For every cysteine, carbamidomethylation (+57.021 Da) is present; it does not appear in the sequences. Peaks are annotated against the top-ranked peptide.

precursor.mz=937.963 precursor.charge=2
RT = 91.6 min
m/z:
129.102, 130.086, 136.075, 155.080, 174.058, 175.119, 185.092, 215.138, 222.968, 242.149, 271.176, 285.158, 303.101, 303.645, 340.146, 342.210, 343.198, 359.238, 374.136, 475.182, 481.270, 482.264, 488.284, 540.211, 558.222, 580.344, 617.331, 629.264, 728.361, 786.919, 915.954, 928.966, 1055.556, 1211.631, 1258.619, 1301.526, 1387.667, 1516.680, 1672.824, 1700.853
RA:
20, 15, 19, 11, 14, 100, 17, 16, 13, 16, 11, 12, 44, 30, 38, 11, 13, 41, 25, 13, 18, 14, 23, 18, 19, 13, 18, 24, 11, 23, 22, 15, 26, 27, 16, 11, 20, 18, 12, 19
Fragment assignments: 175.119 (y1); 303.101 (b2); 359.238 (y3); 1211.631 (y11-NH3); 1055.556 (y9-NH3); 374.136 (b3); 629.264 (b6-H2O); 488.284 (y4); 786.919 (y15 2+); 1387.667 (b13); 558.222 (b5-H2O); 617.331 (y5); 1516.680 (b14); 1258.619 (b12); 928.966 (precursor-H2O 2+); 174.058 (b1); 475.182 (b4); 285.158 (int AGVG); 728.361 (y6-H2O); 342.210 (y3-NH3); 271.176 (y2-NH3)
Shortlist:
#1 [Acetyl]-MEATTAGVGRLEEEALR, probability 99%
Mods: acetylation on the N-terminus; Molecular formula: C77H131N23O29S; Explained intensity: 61%; Backbone bonds with an ion: 8 of 16; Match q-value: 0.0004; From protein: Coiled-coil domain-containing protein 12 (CCDC12, Q8WUD4); Location: 1-17; Order not shown by the fragments: T5-E12, A15-L16

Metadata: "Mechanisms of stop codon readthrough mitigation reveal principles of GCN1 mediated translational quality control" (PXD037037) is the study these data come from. Organisms in this study: Caenorhabditis elegans and Homo sapiens. Protease for the digest: trypsin. Instrument: Q Exactive HF; fragmentation: HCD.